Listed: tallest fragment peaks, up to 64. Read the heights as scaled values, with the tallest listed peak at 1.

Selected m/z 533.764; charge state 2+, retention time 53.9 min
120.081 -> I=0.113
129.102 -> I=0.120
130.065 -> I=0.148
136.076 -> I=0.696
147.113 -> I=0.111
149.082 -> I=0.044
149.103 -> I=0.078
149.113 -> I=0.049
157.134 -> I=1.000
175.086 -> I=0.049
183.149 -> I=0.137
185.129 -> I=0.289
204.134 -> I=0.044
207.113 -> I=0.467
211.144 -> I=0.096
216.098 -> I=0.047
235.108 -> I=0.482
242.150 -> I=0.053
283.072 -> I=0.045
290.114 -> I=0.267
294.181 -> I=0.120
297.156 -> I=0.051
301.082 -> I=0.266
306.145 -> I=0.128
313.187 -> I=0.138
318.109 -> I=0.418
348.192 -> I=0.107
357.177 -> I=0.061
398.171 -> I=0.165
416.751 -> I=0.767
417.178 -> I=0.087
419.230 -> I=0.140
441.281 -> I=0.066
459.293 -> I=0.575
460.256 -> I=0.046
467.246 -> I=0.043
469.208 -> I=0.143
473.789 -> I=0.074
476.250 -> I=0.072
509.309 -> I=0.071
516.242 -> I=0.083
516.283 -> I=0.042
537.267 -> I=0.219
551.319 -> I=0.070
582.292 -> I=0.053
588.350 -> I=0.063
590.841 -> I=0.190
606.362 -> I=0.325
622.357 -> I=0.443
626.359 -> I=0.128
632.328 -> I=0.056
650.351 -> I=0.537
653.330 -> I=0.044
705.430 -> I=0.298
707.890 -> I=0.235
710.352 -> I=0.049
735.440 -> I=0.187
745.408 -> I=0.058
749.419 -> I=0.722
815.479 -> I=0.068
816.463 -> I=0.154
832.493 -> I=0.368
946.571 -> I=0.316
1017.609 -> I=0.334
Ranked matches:
- DW[Oxidation]VLNEFK [probable]
Calculated mass: 1065.5131 Da; Protein match: Probable ATP-dependent RNA helicase DDX5 (DDX5, P17844); Taxon: Homo sapiens; Order taken from the database: N5-E6
Fragment matches:
| m/z | ion |
|---|---|
| 147.113 | y1 +K |
| 294.181 | y2 +F |
| 537.267 | y4 +NE |
| 650.351 | y5 +L |
| 749.419 | y6 +V |
| 476.250 | y7 2+ +W[Oxidation] |
| 318.109 | b2 +DW[Oxidation] |
| 417.178 | b3 +V |
| 129.102 | y1-H2O |
| 467.246 | y7-H2O 2+ |
| 290.114 | a2 |
| 357.177 | internal-LNE |
| 120.081 | Imm-F |

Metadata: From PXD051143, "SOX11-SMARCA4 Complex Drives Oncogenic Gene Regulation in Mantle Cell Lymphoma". The sample was obtained from Homo sapiens. Cleavage enzyme: trypsin. For these measurements the instrument was Orbitrap Fusion Lumos and fragmentation was done by HCD.